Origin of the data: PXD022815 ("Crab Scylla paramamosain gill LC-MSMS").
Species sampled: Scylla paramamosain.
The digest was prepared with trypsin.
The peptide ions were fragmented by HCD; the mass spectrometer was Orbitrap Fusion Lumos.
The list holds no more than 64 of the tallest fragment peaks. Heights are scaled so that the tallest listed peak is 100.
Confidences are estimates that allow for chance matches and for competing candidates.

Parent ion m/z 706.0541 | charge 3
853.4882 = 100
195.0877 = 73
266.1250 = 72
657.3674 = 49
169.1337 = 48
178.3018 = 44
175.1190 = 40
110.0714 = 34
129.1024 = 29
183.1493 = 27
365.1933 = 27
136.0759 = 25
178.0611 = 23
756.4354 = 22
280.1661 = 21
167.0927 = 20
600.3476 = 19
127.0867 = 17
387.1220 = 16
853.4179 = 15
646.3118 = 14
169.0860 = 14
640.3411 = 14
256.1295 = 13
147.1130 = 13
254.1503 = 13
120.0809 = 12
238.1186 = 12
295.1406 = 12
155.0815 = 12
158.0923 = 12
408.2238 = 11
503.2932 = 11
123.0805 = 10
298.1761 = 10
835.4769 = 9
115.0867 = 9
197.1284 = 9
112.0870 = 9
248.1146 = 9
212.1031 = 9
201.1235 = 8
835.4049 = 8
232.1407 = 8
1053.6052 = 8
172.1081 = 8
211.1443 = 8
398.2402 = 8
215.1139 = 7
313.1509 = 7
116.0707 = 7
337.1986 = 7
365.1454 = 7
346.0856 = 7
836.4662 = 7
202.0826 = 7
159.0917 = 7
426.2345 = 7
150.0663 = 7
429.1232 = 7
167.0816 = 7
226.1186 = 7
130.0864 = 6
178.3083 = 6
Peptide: GHAVKDTGSPISIPVGPGTLGR
Match confidence: 0.99
Competing matches: nothing close
Modifications: none | Formula: C92H154N28O29 | Calculated monoisotopic mass: 2115.1437 Da | Mass error: -1.5 ppm | Bond coverage: 12 of 21 | Protein match: ATP synthase subunit beta (O3P69_008867, A0AAW0TPS3) | Position in protein: 119-140 | Neutral mass: 2115.140 Da | Order taken from the database: G1-H2, K5-S9, P10-I11, S12-I13, G18-L20
Matched peaks:
y1: 175.12
y2: 232.14
y5: 503.29
y6: 600.35
y7: 657.37
y8: 756.44
y9: 853.49
y11: 1053.61
b2: 195.09
b3: 266.13
b4: 365.19
b9: 853.42
y1-NH3: 158.09
y2-NH3: 215.11
y7-NH3: 640.34
y9-H2O: 835.48
y9-NH3: 836.47
b3-H2O: 248.11
b9-H2O: 835.40
a2: 167.09
a4: 337.20
GP-CO internal: 127.09
GP internal: 155.08
PV-CO internal: 169.13
PI-CO internal: 183.15
PV internal: 197.13
IS internal: 201.12
PI internal: 211.14
GPG internal: 212.10
PGT-H2O internal: 238.12
PVG internal: 254.15
PGT internal: 256.13
SPI-H2O internal: 280.17
SPI internal: 298.18
GPGT internal: 313.15
PVGPG internal: 408.22
PGTLG internal: 426.23
H immonium: 110.07
R-NH3 immonium: 112.09